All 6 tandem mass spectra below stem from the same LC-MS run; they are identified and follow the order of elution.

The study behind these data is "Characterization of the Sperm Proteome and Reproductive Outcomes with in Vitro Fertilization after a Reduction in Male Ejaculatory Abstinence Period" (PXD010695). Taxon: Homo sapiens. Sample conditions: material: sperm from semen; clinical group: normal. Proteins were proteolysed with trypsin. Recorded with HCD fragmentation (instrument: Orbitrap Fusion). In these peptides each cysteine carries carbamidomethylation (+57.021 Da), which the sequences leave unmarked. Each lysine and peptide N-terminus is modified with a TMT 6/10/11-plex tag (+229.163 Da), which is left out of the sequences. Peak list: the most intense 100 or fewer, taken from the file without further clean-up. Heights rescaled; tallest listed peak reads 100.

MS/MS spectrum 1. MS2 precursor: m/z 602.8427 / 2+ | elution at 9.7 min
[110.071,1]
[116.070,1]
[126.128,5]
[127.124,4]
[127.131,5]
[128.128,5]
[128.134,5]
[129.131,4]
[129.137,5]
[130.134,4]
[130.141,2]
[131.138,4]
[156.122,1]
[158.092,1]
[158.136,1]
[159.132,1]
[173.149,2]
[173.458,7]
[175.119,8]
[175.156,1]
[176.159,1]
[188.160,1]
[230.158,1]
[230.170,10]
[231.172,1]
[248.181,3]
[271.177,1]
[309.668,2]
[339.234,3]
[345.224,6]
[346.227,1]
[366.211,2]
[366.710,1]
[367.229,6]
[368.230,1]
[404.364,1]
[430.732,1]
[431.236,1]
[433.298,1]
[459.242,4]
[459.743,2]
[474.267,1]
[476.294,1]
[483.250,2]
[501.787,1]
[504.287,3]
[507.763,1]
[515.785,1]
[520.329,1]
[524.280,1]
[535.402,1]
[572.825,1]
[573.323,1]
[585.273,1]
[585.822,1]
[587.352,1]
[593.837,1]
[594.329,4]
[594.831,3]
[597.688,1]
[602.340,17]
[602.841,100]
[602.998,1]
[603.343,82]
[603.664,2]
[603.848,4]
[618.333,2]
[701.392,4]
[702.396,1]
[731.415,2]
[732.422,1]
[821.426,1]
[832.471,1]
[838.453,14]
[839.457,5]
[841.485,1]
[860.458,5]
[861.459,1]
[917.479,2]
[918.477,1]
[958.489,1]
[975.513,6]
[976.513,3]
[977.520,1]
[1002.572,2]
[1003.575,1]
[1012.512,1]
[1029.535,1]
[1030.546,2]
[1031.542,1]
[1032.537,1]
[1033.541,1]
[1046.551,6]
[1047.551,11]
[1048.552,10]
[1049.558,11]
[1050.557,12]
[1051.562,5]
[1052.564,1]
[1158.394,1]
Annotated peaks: 602.841 (parent++); 603.343 (parent++ 13C); 838.453 (y7); 230.170 (cleaved tag); 175.119 (y1); 367.229 (b1); 345.224 (y3); 860.458 (b5); 128.134 (reporter); 839.457 (y7 13C); 126.128 (reporter); 128.128 (reporter); 127.131 (reporter); 129.137 (reporter); 131.138 (reporter); 127.124 (reporter); 459.242 (b6++); 129.131 (reporter); 701.392 (y6); 130.134 (reporter); 594.329 (parent-NH3++); 603.848 (parent++ 13C2); 594.831 (parent-NH3++ 13C); 339.234 (a1); 504.287 (b2); 130.141 (reporter); 618.333 (b3); 366.211 (b4++); 459.743 (b6++ 13C); 917.479 (b6); 731.415 (b4); 702.396 (y6 13C); 110.071 (immonium H); 861.459 (b5 13C); 918.477 (b6 13C); 430.732 (b5++); 476.294 (a2); 158.092 (y1-NH3); 474.267 (y4); 593.837 (parent-H2O++); 366.710 (b4++ 13C); 515.785 (b7++); 821.426 (y7-NH3); 346.227 (y3 13C); 368.230 (b1 13C); 231.172 (cleaved tag 13C); 587.352 (y5); 732.422 (b4 13C); 271.177 (y2-NH3); 431.236 (b5++ 13C)
Sequence: HHNLEGLR
Conf.: 99%
Next best: nothing close

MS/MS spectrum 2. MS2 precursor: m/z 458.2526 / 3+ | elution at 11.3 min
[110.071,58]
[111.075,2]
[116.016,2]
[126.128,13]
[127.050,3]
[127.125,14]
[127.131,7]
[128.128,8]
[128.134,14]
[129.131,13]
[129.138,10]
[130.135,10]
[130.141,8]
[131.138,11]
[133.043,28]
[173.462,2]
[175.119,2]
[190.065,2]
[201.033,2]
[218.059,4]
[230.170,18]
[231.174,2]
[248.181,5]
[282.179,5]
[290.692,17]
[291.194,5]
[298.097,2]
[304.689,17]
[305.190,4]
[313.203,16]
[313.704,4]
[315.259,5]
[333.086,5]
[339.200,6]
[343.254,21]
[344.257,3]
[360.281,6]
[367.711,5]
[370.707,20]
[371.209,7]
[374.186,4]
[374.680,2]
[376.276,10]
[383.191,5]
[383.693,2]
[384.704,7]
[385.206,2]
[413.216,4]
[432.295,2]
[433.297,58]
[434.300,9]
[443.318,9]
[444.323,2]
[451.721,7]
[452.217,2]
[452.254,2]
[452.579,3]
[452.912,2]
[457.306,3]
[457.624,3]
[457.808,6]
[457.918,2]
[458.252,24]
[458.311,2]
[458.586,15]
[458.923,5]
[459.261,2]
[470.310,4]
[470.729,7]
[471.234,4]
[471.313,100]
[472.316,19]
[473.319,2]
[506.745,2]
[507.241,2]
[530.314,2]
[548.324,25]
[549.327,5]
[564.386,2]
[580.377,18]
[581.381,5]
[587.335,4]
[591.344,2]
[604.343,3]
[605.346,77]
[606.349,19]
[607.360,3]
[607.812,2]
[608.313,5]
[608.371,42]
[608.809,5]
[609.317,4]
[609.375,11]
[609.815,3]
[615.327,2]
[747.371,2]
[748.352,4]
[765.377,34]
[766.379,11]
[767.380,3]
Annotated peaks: 471.313 (b2); 605.346 (y4); 110.071 (immonium H); 433.297 (y2); 608.371 (b3); 765.377 (y5); 133.043 (immonium C(cam)); 548.324 (y3); 458.252 (parent+++); 343.254 (b1); 472.316 (b2 13C); 606.349 (y4 13C); 580.377 (a3); 230.170 (cleaved tag); 304.689 (b3++); 458.586 (parent+++ 13C); 128.134 (reporter); 127.125 (reporter); 126.128 (reporter); 129.131 (reporter); 609.375 (b3 13C); 131.138 (reporter); 766.379 (y5 13C); 130.135 (reporter); 376.276 (y1); 129.138 (reporter); 434.300 (y2 13C); 443.318 (a2); 128.128 (reporter); 130.141 (reporter); 470.729 (b6++); 384.704 (b4++); 127.131 (reporter); 451.721 (y6++); 549.327 (y3 13C); 315.259 (a1); 383.191 (y5++); 581.381 (a3 13C); 458.923 (parent+++ 13C2); 333.086 (internal CGD); 471.234 (b6++ 13C); 374.186 (y5-H2O++); 748.352 (y5-NH3); 305.190 (b3++ 13C); 218.059 (internal CG); 587.335 (y4-H2O); 413.216 (b5++); 344.257 (b1 13C); 452.579 (parent-NH3+++); 767.380 (y5 13C2); 111.075 (immonium H 13C); 530.314 (y3-H2O); 385.206 (b4++ 13C); 591.344 (b3-NH3); 459.261 (parent+++ 13C3); 473.319 (b2 13C2); 298.097 (internal HC); 383.693 (y5++ 13C); 374.680 (y5-NH3++); 452.912 (parent-NH3+++ 13C); 747.371 (y5-H2O); 190.065 (internal CG-CO); 507.241 (y7-NH3++); 506.745 (y7-H2O++); 444.323 (a2 13C); 231.174 (cleaved tag 13C)
Sequence: LQHCGDGK
Conf.: 99%
Next best: nothing close

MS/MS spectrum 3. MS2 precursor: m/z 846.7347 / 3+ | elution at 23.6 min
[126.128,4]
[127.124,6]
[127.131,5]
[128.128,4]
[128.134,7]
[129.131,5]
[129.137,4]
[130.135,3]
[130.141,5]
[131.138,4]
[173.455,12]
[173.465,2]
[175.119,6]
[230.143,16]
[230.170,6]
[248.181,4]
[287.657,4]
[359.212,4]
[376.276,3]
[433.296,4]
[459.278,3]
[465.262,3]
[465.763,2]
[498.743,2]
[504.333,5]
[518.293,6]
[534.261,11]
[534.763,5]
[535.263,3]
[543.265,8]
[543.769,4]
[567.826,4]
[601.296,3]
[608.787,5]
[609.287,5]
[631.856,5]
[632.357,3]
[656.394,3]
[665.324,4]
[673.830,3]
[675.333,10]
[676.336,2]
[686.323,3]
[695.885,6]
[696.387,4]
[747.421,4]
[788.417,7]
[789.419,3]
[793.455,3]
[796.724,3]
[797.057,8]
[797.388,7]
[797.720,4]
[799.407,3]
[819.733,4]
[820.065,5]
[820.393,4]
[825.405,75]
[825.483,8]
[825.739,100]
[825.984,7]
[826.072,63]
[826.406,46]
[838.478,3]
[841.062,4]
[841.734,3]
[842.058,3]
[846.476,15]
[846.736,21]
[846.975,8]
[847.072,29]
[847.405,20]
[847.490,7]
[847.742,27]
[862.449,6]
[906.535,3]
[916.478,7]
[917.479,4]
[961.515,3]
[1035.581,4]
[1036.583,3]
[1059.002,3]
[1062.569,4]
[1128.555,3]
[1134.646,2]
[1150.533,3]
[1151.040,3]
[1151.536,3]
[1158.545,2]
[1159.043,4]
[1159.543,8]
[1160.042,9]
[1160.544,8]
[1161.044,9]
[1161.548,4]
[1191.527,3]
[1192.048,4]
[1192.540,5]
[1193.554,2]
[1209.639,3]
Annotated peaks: 825.739 (parent-CH4SO+++ 13C); 825.405 (parent-CH4SO+++); 826.072 (parent-CH4SO+++ 13C2); 826.406 (parent-CH4SO+++ 13C3); 847.072 (parent+++ 13C); 847.742 (parent+++ 13C3); 846.736 (parent+++); 847.405 (parent+++ 13C2); 230.143 (y3++); 675.333 (b4); 788.417 (b5); 128.134 (reporter); 916.478 (b6); 230.170 (cleaved tag); 127.124 (reporter); 175.119 (y1); 129.131 (reporter); 127.131 (reporter); 130.141 (reporter); 126.128 (reporter); 131.138 (reporter); 128.128 (reporter); 287.657 (y4++); 917.479 (b6 13C); 359.212 (b1); 129.137 (reporter); 841.062 (parent-NH3+++); 673.830 (y10++); 459.278 (y3); 130.135 (reporter); 799.407 (y6-NH3); 686.323 (y5-NH3); 465.262 (y7++); 1128.555 (b8-CH4SO); 789.419 (b5 13C); 465.763 (y7++ 13C); 676.336 (b4 13C)
Sequence: EMGQLQM[Oxidation]EQCELLEDQRR
Conf.: 99%
Next best: nothing close

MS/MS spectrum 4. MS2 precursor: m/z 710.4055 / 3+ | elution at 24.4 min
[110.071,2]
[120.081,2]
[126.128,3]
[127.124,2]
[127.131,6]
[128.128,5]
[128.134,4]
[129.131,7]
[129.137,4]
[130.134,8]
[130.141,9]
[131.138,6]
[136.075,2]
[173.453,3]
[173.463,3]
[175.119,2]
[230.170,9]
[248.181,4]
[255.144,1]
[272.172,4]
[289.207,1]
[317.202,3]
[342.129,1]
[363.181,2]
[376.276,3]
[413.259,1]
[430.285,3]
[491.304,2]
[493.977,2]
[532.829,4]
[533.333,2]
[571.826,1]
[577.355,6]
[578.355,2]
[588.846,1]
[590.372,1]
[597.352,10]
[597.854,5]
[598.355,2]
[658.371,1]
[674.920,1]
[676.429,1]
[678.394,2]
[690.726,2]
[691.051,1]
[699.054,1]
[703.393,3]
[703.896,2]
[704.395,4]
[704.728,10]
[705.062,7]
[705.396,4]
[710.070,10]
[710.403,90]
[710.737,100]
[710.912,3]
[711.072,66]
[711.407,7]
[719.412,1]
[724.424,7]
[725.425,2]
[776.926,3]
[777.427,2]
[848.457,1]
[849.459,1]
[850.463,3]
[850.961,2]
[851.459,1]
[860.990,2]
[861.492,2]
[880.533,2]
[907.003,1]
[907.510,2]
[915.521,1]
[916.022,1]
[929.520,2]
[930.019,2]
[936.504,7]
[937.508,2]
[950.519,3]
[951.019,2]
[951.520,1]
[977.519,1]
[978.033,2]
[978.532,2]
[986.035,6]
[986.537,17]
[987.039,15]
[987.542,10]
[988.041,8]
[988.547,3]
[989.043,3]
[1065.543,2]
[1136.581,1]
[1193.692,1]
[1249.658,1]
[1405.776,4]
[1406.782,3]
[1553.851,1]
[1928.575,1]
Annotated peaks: 710.737 (parent+++ 13C); 710.403 (parent+++); 711.072 (parent+++ 13C2); 597.352 (y8++); 704.728 (parent-NH3+++); 130.141 (reporter); 230.170 (cleaved tag); 130.134 (reporter); 936.504 (b6); 724.424 (b4); 705.062 (parent-NH3+++ 13C); 711.407 (parent+++ 13C3); 129.131 (reporter); 127.131 (reporter); 131.138 (reporter); 577.355 (b3); 597.854 (y8++ 13C); 128.128 (reporter); 1405.776 (y10); 705.396 (parent-NH3+++ 13C2); 129.137 (reporter); 128.134 (reporter); 272.172 (y2); 532.829 (y7++); 704.395 (parent-H2O+++); 703.393 (y10++); 126.128 (reporter); 850.463 (y12++); 317.202 (b1); 1406.782 (y10 13C); 776.926 (y11++); 430.285 (b2); 937.508 (b6 13C); 175.119 (y1); 110.071 (immonium H); 127.124 (reporter); 703.896 (y10++ 13C); 777.427 (y11++ 13C); 929.520 (b12++); 907.510 (y13++ 13C); 860.990 (b11++); 978.532 (b13++ 13C); 120.081 (immonium F); 978.033 (b13++); 861.492 (b11++ 13C); 930.019 (b12++ 13C); 880.533 (y5); 598.355 (y8++ 13C2); 533.333 (y7++ 13C); 1065.543 (b7); 578.355 (b3 13C); 850.961 (y12++ 13C); 725.425 (b4 13C); 907.003 (y13++); 1136.581 (b8); 289.207 (a1); 255.144 (y2-NH3); 1249.658 (b9); 851.459 (y12++ 13C2); 1193.692 (y8); 342.129 (internal PDE)
Sequence: SLFFPDEAINKHPR
Conf.: 99%
Next best: nothing close

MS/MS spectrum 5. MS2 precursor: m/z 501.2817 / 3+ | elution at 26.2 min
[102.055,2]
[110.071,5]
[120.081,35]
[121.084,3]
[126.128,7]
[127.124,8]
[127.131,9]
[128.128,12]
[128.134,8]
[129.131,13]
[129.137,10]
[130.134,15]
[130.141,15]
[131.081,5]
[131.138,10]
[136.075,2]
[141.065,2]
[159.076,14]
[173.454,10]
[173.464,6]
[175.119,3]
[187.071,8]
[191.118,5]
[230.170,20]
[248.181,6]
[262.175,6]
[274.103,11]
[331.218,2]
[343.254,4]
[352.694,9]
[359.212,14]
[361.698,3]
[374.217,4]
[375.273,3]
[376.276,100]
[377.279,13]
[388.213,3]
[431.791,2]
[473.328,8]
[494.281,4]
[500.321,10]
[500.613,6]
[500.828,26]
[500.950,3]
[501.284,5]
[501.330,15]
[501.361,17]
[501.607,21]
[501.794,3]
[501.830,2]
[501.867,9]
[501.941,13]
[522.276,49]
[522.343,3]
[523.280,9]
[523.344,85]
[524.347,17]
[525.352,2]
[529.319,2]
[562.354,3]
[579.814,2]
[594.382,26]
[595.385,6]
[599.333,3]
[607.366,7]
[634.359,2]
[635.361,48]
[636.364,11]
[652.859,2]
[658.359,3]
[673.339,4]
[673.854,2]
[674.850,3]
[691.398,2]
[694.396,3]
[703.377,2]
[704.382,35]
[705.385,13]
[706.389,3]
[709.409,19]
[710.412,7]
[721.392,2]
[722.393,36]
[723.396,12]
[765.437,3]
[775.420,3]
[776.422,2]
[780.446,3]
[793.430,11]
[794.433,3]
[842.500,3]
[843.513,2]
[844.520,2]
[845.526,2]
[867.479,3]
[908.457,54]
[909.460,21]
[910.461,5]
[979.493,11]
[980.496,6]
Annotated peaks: 376.276 (y1); 523.344 (y2); 908.457 (b6); 522.276 (b2); 635.361 (b3); 722.393 (b4); 120.081 (immonium F); 704.382 (b4-H2O); 594.382 (y3); 909.460 (b6 13C); 230.170 (cleaved tag); 709.409 (y4); 524.347 (y2 13C); 130.134 (reporter); 130.141 (reporter); 159.076 (internal SA); 359.212 (b1); 377.279 (y1 13C); 705.385 (b4-H2O 13C); 129.131 (reporter); 128.128 (reporter); 723.396 (b4 13C); 636.364 (b3 13C); 793.430 (b5); 979.493 (b7); 274.103 (internal SAD); 131.138 (reporter); 129.137 (reporter); 523.280 (b2 13C); 127.131 (reporter); 187.071 (internal AD); 128.134 (reporter); 127.124 (reporter); 126.128 (reporter); 607.366 (a3); 710.412 (y4 13C); 595.385 (y3 13C); 980.496 (b7 13C); 262.175 (y2++); 501.284 (parent+++); 910.461 (b6 13C2); 131.081 (internal SA-CO); 494.281 (a2); 121.084 (immonium F 13C); 775.420 (b5-H2O); 780.446 (y5); 794.433 (b5 13C); 694.396 (a4); 867.479 (y6); 765.437 (a5); 706.389 (b4-H2O 13C2); 136.075 (immonium Y); 331.218 (a1); 776.422 (b5-H2O 13C); 102.055 (immonium E); 525.352 (y2 13C2); 141.065 (internal SA-H2O); 691.398 (y4-H2O)
Sequence: EYLSADAFK
Conf.: 99%
Next best: nothing close

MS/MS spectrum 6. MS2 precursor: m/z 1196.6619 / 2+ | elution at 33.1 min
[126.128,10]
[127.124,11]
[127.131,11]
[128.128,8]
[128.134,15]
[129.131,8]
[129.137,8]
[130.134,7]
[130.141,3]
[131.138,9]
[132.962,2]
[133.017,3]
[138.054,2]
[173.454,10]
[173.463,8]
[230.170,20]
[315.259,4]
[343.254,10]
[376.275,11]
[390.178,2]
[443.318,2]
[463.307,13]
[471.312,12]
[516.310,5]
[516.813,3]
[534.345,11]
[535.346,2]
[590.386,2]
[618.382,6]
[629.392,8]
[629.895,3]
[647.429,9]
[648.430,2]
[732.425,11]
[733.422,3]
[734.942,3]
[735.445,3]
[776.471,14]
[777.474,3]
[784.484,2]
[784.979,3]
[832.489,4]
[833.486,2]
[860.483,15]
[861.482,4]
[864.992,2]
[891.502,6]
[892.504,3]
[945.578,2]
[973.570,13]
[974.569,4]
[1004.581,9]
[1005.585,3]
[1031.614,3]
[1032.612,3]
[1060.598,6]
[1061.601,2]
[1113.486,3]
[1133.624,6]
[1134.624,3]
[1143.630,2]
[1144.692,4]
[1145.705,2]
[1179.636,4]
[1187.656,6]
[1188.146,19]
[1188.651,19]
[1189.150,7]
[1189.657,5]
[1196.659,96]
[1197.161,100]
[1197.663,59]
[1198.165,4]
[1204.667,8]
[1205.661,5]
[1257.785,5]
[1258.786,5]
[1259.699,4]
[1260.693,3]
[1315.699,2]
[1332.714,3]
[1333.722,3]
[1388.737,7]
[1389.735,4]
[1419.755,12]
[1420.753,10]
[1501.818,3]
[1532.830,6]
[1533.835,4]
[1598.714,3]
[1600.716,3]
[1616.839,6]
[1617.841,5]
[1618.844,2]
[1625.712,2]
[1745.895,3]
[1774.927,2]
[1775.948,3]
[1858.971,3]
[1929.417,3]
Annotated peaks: 1197.161 (parent++ 13C); 1196.659 (parent++); 1197.663 (parent++ 13C2); 230.170 (cleaved tag); 1188.146 (parent-NH3++); 1188.651 (parent-NH3++ 13C); 860.483 (b5); 128.134 (reporter); 776.471 (y5); 973.570 (b6); 463.307 (y2); 471.312 (b2); 1419.755 (y11); 376.275 (y1); 127.124 (reporter); 534.345 (y3); 127.131 (reporter); 732.425 (b4); 1420.753 (y11 13C); 126.128 (reporter); 343.254 (b1); 1004.581 (y7); 131.138 (reporter); 647.429 (y4); 1204.667 (y9); 129.137 (reporter); 129.131 (reporter); 128.128 (reporter); 1189.150 (parent-NH3++ 13C2); 130.134 (reporter); 1388.737 (b10); 891.502 (y6); 1616.839 (b12); 1187.656 (parent-H2O++); 1060.598 (b7); 618.382 (b3); 1133.624 (y8); 1532.830 (y12); 1189.657 (parent-NH3++ 13C3); 1205.661 (y9 13C); 1617.841 (b12 13C); 1259.699 (b9); 315.259 (a1); 861.482 (b5 13C); 1198.165 (parent++ 13C3); 832.489 (a5); 1533.835 (y12 13C); 974.569 (b6 13C); 1389.735 (b10 13C); 1134.624 (y8 13C); 1745.895 (b13); 777.474 (y5 13C); 1501.818 (b11); 1260.693 (b9 13C); 1333.722 (y10 13C); 1332.714 (y10); 130.141 (reporter); 1858.971 (b14); 892.504 (y6 13C); 1005.585 (y7 13C); 1774.927 (y14); 1618.844 (b12 13C2); 590.386 (a3); 535.346 (y3 13C); 833.486 (a5 13C); 390.178 (internal QFN); 443.318 (a2); 1061.601 (b7 13C); 1315.699 (y10-NH3); 648.430 (y4 13C)
Sequence: LQFNQLSQAELDELASK
Conf.: 99%
Next best: nothing close